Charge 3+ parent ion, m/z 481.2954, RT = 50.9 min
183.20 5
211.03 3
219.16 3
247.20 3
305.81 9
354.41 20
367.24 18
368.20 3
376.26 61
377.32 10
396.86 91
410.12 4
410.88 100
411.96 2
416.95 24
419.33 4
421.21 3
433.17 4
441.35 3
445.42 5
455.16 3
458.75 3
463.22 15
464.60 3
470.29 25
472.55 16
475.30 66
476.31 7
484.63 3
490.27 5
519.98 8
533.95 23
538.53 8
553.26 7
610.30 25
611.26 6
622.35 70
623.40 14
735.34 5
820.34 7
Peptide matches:
- [TMT6plex]-HWGPIFVK[TMT6plex]: 99%
Mods: a TMT 6/10/11-plex tag on the N-terminus and a TMT 6/10/11-plex tag on K8; Monoisotopic mass: 1440.8647 Da; Mass error: -0.3 ppm; Intensity explained: 70%; Backbone bonds with an ion: 7 of 7; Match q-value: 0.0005; Organism: Homo sapiens
Interpreted peaks: {"410.88": "b5²⁺", "622.35": "y3", "475.30": "y2", "376.26": "y1", "610.30": "b3", "416.95": "y5²⁺", "533.95": "b7²⁺", "354.41": "b4²⁺", "367.24": "b1", "623.40": "y3 isotope", "377.32": "y1 isotope", "305.81": "b3²⁺", "538.53": "y7²⁺", "820.34": "b5", "476.31": "y2 isotope", "553.26": "b2", "611.26": "b3 isotope", "445.42": "y6²⁺", "735.34": "y4"}

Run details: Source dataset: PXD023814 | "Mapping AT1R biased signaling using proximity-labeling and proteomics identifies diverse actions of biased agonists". The sample material stems from Homo sapiens. Recorded for this sample: material: cells (streptavidin-enriched proximity-labeled proteins); genotype: doxycycline-inducible AT1R-APEX overexpression; extract: biotin-streptavidin enrichment; method: TMT multiplexed labeling, Orbitrap. The proteins were cleaved with trypsin. The data were collected using CID fragmentation. Expect fragment mass errors of up to 0.5 m/z.